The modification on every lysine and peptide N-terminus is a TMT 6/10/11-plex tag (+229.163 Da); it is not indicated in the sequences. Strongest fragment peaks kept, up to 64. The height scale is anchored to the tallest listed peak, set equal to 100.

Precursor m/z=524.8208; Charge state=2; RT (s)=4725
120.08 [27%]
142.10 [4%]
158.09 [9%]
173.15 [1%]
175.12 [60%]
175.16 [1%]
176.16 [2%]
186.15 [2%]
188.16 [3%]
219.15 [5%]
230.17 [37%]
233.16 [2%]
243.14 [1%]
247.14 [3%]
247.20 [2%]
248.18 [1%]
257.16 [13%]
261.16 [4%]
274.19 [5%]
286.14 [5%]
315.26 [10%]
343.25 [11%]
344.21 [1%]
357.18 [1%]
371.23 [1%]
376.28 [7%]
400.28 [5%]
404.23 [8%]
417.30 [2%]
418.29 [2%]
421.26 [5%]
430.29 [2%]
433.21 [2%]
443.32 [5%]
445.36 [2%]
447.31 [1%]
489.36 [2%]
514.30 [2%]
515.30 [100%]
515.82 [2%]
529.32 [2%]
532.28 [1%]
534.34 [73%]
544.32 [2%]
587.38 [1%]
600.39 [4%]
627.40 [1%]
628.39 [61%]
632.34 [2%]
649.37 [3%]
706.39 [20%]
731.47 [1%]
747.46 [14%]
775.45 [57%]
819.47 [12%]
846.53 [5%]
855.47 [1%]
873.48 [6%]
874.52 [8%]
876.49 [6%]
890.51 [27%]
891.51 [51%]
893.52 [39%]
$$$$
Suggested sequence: LGDIFVR
Estimated confidence: 0.99
Modifications: only the fixed ones; Formula: C46[13C]4H82N11[15N]O12; Mass error: -0.9 ppm; Explained intensity: 74%; Backbone bonds with an ion: 6 of 6; Source protein: Exocyst complex component 2 (Sec5, Q9VQQ9); Location: 704-710; Measured neutral mass: 1047.627 Da; Order not shown by the fragments: none
Fragment ions: b3 at 515.30; y4 at 534.34; b4 at 628.39; y1 at 175.12; b5 at 775.45; intact tag at 230.17; imm F at 120.08; y6 at 706.39; a5 at 747.46; y2-NH3 at 257.16; b1 at 343.25; a1 at 315.26; y1-NH3 at 158.09; b6 at 874.52; y3-NH3 at 404.23; b2 at 400.28; y2 at 274.19; int. FV-CO at 219.15; y3 at 421.26; int. GDI at 286.14; a6 at 846.53; int. IF at 261.16; a4 at 600.39; int. FV at 247.14; y5 at 649.37; precursor-H2O++ at 515.82; int. GDIF at 433.21; y5-NH3 at 632.34; int. IF-CO at 233.16

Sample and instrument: Species: Drosophila melanogaster. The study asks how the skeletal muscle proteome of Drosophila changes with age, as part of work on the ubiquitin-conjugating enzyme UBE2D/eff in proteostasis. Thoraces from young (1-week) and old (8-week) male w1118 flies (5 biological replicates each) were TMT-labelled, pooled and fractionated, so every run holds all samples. The proteins were cleaved with trypsin. The peptide ions were fragmented by HCD; the mass spectrometer was Orbitrap Fusion.